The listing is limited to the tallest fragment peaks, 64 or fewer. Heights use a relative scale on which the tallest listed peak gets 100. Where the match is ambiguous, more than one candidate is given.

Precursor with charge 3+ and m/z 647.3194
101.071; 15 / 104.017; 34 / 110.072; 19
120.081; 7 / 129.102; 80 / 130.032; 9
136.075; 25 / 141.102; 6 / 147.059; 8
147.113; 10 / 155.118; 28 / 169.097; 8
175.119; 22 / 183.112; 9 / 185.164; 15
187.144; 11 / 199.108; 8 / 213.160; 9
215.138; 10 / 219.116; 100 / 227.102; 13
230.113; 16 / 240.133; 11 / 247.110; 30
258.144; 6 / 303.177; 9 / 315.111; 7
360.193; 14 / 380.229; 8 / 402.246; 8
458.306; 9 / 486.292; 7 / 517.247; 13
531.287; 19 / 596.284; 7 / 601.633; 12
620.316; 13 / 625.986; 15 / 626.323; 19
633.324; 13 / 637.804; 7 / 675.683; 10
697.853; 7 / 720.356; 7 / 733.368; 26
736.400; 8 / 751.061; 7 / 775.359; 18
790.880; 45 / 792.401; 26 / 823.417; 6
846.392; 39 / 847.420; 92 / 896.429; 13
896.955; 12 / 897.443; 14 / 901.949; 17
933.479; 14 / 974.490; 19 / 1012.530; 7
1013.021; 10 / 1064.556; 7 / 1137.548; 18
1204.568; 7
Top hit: M(ox)VLDAEKYKAEDEVQR (prob. 0.99)
Mods: oxidation on M1
Elemental formula: C82H134N22O30S
Error: +0.3 ppm
Bonds covered: 14 of 15
Protein match: Heat shock 70 kDa protein 1-like (HSPA1L, P34931)
Location: 520-535
Protein's organism: Homo sapiens
Neutral mass: 1938.936 Da
Order not fixed by the main ion series: E11-D12
Fragment assignments: 101.07 (imm(Q)) | 136.08 (imm(Y)) | 175.12 (y1) | 183.11 (b2-64) | 185.16 (int. VL-28) | 213.16 (int. VL) | 219.12 (a2) | 240.13 (int. EK-18) | 247.11 (b2) | 258.14 (int. EK) | 303.18 (y2) | 360.19 (b3) | 402.25 (y3) | 531.29 (y4) | 625.99 (precursor-64^3) | 626.32 (precursor-64^3 13C) | 633.32 (y10^2) | 697.85 (y11^2) | 733.37 (y12^2) | 775.36 (y6) | 790.88 (y13^2) | 846.39 (y7) | 847.42 (y14^2) | 896.96 (y15^2) | 974.49 (y8) | 1137.55 (y9)

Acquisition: This one is from Homo sapiens. Recorded for this sample: material: ejaculated spermatozoa. Peptides were produced with trypsin as the protease. Fragmented using HCD.